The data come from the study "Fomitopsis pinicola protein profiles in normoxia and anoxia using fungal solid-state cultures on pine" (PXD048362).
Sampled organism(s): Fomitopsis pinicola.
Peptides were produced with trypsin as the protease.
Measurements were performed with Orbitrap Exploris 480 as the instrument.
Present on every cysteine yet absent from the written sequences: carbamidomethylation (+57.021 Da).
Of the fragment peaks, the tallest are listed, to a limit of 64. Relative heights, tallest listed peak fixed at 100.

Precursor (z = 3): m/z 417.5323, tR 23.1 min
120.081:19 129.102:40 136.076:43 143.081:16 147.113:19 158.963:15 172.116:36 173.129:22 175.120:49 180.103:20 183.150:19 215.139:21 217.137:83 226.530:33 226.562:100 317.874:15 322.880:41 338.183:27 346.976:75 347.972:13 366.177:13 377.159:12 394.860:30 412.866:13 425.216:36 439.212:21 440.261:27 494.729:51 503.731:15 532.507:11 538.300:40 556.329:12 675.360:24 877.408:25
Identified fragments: y1 at 175.12; y3 at 425.22; y4 at 538.30; y5 at 675.36; y5++ at 338.18; y7++ at 439.21; y8++ at 503.73; y8-H2O++ at 494.73; a2 at 217.14; internal DHI at 366.18; Y immonium at 136.08
Match: MIESDHIYSR
Confidence: near certain, 99%
Other candidates: none
Modifications: none
Chemical formula: C53H83N15O18S
Monoisotopic mass: 1249.5761 Da
Precursor error: -0.8 ppm
Intensity explained: 39%